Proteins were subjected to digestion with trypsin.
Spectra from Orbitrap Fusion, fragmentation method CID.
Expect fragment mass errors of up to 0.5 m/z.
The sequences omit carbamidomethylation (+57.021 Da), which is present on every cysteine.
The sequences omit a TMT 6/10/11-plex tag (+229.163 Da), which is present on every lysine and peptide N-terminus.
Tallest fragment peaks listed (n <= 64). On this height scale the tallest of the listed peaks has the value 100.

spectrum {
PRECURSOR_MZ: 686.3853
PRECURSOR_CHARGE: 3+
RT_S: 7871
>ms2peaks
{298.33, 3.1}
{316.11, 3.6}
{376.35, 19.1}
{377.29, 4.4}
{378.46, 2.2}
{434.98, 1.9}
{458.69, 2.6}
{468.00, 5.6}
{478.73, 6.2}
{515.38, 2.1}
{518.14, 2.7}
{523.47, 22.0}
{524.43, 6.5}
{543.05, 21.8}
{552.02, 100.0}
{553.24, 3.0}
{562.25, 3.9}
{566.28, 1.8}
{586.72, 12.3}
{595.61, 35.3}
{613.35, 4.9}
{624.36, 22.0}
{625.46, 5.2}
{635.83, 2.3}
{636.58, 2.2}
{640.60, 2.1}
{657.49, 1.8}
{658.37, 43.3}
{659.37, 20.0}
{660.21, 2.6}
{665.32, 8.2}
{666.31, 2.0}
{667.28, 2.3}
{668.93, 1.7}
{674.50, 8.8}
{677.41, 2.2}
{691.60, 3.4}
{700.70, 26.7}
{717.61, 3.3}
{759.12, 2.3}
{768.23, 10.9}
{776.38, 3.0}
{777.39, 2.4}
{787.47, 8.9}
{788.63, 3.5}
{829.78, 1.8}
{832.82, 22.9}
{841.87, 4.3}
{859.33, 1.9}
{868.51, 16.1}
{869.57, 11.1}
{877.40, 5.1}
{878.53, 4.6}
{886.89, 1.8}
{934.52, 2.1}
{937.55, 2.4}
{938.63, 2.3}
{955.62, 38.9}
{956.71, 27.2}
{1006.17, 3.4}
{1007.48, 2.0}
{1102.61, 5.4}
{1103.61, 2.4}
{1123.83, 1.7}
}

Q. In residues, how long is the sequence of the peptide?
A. The peptide is 14 residues long.

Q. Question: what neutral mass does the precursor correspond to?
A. 2056.134 Da. Working: subtract the proton mass 1.00728 from the m/z, then multiply by 3.

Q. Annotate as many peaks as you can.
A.
mz,ion
376.35,y1
523.47,y2
624.36,y3
787.47,y4
934.52,y5
1102.61,y7
552.02,y7++
595.61,y8++
700.70,y10++
658.37,b4
868.51,b6
955.62,b7
635.83,b10++
768.23,b12++
543.05,y7-H2O++
937.55,b7-H2O
377.29,y1 iso1
524.43,y2 iso1
625.46,y3 iso1
659.37,b4 iso1
788.63,y4 iso1
869.57,b6 iso1
956.71,b7 iso1
1103.61,y7 iso1

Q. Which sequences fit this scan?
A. DITVPISPAM(+15.99)YTFK (high)

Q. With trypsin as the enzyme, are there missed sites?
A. Missed sites: 0.

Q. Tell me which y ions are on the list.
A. y1, y2, y3, y4, y5, y7, y8 and y10.

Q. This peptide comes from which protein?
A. Tenascin (PAPYR_951, A0ABQ8UT77), residues 2627 to 2640 (not unique: other genes encoding it, 1).

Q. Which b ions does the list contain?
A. b4, b6, b7, b10 and b12.